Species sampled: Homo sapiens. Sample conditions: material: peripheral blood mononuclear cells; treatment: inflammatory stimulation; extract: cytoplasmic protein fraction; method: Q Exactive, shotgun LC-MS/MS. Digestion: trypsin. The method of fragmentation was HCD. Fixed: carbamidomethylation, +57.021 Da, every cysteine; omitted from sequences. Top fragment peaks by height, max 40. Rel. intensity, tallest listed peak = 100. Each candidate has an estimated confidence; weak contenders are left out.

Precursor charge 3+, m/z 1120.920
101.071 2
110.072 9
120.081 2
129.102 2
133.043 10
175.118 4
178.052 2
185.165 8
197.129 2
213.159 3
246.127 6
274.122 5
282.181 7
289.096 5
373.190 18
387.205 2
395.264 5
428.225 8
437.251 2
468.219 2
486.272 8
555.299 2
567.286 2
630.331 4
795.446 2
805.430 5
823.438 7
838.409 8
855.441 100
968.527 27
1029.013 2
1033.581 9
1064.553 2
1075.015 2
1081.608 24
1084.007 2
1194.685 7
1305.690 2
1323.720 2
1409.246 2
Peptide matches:
1. VICILSHPIKNTNDANSCQIIIPQNQVNR via the M+1 peak: 75%
2. VICILSHPIKNTNDANSCQ[+0.9840]IIIPQNQVNR: 5%
3. something else: 20%
Fragment annotation (top candidate):
101.071 2 imm Q
110.072 9 imm H
120.081 2 none
129.102 2 none
133.043 10 imm C(cam)
175.118 4 y1
178.052 2 none
185.165 8 a2
197.129 2 none
213.159 3 b2
246.127 6 int IC-28
274.122 5 int IC
282.181 7 none
289.096 5 int CQ
373.190 18 b3
387.205 2 int ICI
395.264 5 none
428.225 8 y7^2+
437.251 2 none
468.219 2 int PQNQ
486.272 8 b4
555.299 2 none
567.286 2 int PQNQV
630.331 4 y5
795.446 2 none
805.430 5 b7-18
823.438 7 b7
838.409 8 y7-17
855.441 100 y7
968.527 27 y8
1029.013 2 none
1033.581 9 b9
1064.553 2 none
1075.015 2 b19-17^2+
1081.608 24 y9
1084.007 2 none
1194.685 7 y10
1305.690 2 none
1323.720 2 none
1409.246 2 none